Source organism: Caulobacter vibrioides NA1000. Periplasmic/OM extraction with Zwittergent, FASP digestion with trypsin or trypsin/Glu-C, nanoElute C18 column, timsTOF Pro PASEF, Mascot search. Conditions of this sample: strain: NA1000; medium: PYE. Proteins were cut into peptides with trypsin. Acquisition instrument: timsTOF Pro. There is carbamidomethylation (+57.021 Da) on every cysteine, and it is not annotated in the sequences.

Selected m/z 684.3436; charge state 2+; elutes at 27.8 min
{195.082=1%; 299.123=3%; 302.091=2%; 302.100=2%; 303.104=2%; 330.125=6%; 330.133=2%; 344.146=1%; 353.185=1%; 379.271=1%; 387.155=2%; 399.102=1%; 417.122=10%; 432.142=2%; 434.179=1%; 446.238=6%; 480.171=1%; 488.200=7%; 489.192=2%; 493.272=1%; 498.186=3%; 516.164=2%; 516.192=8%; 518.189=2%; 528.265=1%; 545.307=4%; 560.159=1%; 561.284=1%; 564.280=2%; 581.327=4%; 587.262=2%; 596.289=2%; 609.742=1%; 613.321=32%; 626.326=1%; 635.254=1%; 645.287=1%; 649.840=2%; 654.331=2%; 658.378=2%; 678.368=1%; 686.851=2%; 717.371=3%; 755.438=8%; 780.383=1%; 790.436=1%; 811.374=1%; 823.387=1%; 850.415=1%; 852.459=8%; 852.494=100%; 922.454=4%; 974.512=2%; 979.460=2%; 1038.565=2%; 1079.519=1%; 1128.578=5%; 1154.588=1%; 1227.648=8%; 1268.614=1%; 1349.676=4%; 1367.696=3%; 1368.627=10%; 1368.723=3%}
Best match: VDDGEPPLVAAER, near certain
Elemental formula: C58H94N16O22 | Precursor error: -0.2 ppm | Explained intensity: 50% | Cleavages seen: 8 of 12 | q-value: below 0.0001 | Species: Caulobacter vibrioides | Observed mass: 1366.673 Da | Order not shown by the fragments: A10-R13
Explained peaks: 302.100 int DGE, 330.133 b_3, 387.155 b_4, 446.238 y_4, 488.200 a_5, 498.186 b_5-H2O, 516.192 b_5, 545.307 y_5, 658.378 y_6, 755.438 y_7, 823.387 b_8, 852.494 y_8, 922.454 b_9, 1038.565 y_10, 1268.614 y_12